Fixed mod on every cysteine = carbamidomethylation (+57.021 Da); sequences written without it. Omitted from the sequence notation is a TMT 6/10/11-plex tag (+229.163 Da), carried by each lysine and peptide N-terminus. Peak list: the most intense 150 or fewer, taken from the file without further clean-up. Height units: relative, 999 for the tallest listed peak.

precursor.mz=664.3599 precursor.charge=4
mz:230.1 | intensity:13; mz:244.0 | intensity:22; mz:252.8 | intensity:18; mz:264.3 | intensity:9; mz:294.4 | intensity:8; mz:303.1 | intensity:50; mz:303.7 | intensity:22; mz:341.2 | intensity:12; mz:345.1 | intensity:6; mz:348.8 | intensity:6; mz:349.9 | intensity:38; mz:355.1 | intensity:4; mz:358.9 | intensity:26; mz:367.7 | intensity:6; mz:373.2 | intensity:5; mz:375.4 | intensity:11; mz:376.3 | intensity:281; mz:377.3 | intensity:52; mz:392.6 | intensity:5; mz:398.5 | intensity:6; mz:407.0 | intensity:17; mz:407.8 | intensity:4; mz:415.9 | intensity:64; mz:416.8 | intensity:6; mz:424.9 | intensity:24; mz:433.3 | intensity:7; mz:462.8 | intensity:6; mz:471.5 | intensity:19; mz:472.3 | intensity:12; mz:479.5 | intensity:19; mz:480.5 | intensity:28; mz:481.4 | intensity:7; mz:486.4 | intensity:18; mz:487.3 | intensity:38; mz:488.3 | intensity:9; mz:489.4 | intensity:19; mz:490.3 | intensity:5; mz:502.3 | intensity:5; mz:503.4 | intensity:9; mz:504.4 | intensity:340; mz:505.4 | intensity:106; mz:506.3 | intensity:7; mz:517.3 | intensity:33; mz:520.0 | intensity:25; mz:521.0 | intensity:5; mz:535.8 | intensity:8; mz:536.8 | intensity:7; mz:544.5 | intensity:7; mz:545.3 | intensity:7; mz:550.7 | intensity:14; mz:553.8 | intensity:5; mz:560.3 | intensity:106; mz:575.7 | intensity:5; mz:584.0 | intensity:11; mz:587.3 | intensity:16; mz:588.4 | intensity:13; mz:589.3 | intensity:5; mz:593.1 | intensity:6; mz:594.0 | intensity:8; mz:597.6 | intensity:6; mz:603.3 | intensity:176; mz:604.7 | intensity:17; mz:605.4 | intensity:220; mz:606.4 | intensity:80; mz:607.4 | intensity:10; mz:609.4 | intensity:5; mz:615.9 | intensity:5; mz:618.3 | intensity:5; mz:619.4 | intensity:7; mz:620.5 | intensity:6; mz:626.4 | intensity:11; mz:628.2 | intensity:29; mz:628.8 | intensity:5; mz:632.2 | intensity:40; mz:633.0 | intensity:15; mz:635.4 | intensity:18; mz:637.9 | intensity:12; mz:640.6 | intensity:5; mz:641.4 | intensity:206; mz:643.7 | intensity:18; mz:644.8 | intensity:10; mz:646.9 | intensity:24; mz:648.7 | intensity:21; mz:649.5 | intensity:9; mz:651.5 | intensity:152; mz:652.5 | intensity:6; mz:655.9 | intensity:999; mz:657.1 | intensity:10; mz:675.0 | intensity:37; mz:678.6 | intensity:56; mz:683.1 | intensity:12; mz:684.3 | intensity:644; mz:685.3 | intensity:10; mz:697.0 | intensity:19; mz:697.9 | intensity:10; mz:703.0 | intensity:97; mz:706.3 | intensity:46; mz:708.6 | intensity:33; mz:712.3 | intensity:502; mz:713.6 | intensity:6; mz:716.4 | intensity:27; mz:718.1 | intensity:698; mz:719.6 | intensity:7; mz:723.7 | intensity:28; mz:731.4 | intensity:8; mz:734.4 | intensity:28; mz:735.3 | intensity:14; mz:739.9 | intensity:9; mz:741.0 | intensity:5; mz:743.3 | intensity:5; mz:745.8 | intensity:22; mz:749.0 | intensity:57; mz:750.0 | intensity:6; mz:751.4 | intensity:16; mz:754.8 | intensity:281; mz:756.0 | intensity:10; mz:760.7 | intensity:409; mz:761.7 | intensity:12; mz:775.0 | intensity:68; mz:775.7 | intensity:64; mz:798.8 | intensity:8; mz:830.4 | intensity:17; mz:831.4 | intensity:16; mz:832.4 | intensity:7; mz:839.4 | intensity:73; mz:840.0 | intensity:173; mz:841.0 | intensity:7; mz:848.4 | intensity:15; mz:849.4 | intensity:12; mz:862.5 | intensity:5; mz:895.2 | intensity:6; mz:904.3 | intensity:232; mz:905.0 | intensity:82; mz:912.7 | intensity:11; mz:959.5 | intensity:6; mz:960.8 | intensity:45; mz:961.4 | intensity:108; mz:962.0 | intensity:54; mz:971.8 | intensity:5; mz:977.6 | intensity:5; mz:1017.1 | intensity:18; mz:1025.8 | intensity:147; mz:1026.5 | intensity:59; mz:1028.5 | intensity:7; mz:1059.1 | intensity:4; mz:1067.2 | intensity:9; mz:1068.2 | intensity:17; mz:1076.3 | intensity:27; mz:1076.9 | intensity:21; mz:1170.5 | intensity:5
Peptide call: SEHLSVRPQTALEENETQK
Chance of being right: 99%
Elemental formula: C107[13C]8H190N30[15N]2O39
Monoisotopic mass: 2653.4077 Da
Precursor mass error: +1.1 ppm
Bonds covered: 8 of 18
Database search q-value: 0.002
Protein match: Small ribosomal subunit protein mS23 (MRPS23, Q9Y3D9)
Neutral mass: 2653.410 Da
Marked peaks: 376.3 [y1], 504.4 [y2], 605.4 [y3], 734.4 [y4], 424.9 [y5^2+], 520.0 [b7^2+], 775.0 [b12^2+], 839.4 [b13^2+], 560.3 [b13^3+], 904.3 [b14^2+], 603.3 [b14^3+], 961.4 [b15^2+], 641.4 [b15^3+], 1025.8 [b16^2+], 684.3 [b16^3+], 1076.3 [b17^2+], 487.3 [y2-NH3], 716.4 [y4-H2O], 718.1 [b17^3+ or b11^2+], 760.7 [y11^2+ or b18^3+], 377.3 [y1 13C], 488.3 [y2-NH3 13C], 505.4 [y2 13C], 606.4 [y3 13C], 735.3 [y4 13C]

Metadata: Sample organism: Homo sapiens. Experimental condition: run type: fraction series; strain: Jurkat; material: cells; health: T-cell acute lymphoblastic leukemia cell line; time: 4 hours; tmt channels: vehicle (DMSO) x3, ALV1 1 µM, ALV2 1 µM; fraction: 5. Enzyme: trypsin. Fragmentation by CID; spectra measured on Orbitrap Fusion Lumos. Fragments were measured at unit resolution, so match them within 0.5 m/z.